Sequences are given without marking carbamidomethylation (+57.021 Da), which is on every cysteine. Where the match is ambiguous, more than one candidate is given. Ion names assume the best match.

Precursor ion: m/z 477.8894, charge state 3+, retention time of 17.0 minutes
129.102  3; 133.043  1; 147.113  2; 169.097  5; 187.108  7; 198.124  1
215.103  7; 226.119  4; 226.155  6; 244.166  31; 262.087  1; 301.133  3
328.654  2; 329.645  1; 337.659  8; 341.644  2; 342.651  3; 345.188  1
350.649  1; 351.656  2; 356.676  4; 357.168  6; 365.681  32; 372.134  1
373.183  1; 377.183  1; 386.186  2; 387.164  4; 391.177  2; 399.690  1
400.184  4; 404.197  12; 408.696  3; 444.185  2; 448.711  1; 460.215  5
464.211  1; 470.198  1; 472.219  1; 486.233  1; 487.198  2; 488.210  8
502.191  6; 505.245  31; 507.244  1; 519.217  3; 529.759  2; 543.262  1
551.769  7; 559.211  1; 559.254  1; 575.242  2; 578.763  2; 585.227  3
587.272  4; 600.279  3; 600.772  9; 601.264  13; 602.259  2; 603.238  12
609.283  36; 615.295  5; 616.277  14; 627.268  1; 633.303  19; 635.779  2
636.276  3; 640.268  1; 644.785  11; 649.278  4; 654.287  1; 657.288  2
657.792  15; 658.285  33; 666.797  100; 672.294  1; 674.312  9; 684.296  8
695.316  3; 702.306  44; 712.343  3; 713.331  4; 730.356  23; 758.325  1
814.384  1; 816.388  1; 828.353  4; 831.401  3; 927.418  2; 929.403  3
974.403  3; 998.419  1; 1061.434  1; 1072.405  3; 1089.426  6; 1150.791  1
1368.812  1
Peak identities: 129.102 = y1-H2O | 133.043 = imm(C(cam)) | 147.113 = y1 | 187.108 = a2 | 198.124 = int(PQ-CO) | 215.103 = b2 | 226.119 = int(PQ) | 226.155 = y2-H2O | 244.166 = y2 | 262.087 = int(TC) | 301.133 = b5++ | 342.651 = b6-H2O++ | 351.656 = b6++ | 356.676 = y6-H2O++ | 357.168 = y6-NH3++ | 365.681 = y6++ | 373.183 = int(RDT) | 386.186 = y3-H2O | 387.164 = int(DDR) | 391.177 = b7-H2O++ | 400.184 = b7++ | 404.197 = y3 | 464.211 = b8++ | 472.219 = precursor-NH3+++ | 486.233 = b4 | 487.198 = int(PQTC) | 488.210 = int(DRDT) | 502.191 = int(DDRD) | 505.245 = y4 | 543.262 = y9-NH3++ | 551.769 = y9++ | 600.279 = y10-H2O++ | 600.772 = y10-NH3++ | 601.264 = b5 | 609.283 = y10++ | 615.295 = y5-H2O | 616.277 = y5-NH3 | 633.303 = y5 | 657.792 = y11-H2O++ | 658.285 = y11-NH3++ | 666.797 = y11++ | 674.312 = a6 | 684.296 = b6-H2O | 702.306 = b6 | 712.343 = y6-H2O | 713.331 = y6-NH3 | 730.356 = y6 | 814.384 = y7-NH3 | 831.401 = y7 | 927.418 = b8 | 929.403 = y8-NH3
Leading candidate: VDDRDTPQTCPK
Reliability: 99%
Modified residues: only the fixed ones
Intensity explained: 82%
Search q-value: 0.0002
Source protein: Putative regulatory protein FmdB zinc ribbon domain-containing protein (cbdbA1662, A0A916KND6)
Residues: 21-32
Precursor neutral mass: 1430.646 Da
Order not fixed by the main ion series: none

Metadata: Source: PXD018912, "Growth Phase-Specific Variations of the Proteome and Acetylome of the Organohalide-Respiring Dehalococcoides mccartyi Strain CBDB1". The sample was taken from Dehalococcoides mccartyi CBDB1. Proteins were proteolysed with trypsin.